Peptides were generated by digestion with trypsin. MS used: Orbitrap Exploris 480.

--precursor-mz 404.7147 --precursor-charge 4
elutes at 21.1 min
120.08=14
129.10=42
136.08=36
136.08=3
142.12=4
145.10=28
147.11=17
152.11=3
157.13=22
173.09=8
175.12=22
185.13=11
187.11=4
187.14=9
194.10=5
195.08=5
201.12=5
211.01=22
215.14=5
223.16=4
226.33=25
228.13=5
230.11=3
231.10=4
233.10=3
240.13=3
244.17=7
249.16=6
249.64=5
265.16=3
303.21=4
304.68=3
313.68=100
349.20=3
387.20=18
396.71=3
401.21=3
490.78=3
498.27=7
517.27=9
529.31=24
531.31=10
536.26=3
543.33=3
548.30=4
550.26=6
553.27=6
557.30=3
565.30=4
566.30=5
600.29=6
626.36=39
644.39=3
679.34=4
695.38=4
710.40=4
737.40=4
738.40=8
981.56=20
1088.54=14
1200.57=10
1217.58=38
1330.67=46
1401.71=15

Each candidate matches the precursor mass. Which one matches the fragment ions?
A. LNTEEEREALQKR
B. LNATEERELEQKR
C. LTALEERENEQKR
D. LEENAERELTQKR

C fits best.

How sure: 0.99
Assigned peaks:
y10: 1330.67
y9: 1217.58
y1: 175.12
y11: 1401.71
y8: 1088.54
y9-NH3: 1200.57
a2: 187.14
y9-H2O(2+): 600.29
b2: 215.14
y2: 303.21
y8-NH3(2+): 536.26